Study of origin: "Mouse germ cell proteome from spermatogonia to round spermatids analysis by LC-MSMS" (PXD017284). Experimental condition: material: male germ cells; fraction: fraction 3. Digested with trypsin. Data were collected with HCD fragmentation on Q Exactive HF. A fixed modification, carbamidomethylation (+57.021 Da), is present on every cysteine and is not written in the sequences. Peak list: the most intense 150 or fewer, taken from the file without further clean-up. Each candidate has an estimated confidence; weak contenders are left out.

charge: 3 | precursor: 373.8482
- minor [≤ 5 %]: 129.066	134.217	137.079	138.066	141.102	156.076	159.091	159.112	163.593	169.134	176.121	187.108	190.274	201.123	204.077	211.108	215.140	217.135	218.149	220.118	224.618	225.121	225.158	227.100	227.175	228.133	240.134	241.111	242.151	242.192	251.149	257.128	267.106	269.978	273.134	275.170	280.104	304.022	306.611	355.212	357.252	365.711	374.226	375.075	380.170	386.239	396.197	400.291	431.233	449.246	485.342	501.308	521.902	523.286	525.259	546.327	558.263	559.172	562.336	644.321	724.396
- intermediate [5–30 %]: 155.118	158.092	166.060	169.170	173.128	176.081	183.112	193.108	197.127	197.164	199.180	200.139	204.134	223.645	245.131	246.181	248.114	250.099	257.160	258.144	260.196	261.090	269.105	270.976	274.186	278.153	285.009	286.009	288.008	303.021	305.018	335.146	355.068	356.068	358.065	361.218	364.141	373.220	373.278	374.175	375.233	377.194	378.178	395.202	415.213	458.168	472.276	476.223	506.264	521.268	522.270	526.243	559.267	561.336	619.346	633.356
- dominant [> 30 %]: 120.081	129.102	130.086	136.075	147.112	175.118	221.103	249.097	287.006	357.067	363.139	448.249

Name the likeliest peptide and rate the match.
[Gln->pyro-Glu]-QHNITQHMK
Certainty: very likely

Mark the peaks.
129.102 -> y1-H2O | 130.086 -> y1-NH3 | 147.112 -> y1 | 221.103 -> a2 | 249.097 -> b2 | 250.099 -> b2 iso1 | 278.153 -> y2 | 335.146 -> a3 | 363.139 -> b3 | 364.141 -> b3 iso1 | 415.213 -> y3 | 476.223 -> b4 | 525.259 -> y4-H2O | 526.243 -> y4-NH3 | 559.267 -> b5-H2O | 644.321 -> y5

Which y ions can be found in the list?
y1, y2, y3 and y5.

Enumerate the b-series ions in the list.
b2, b3 and b4.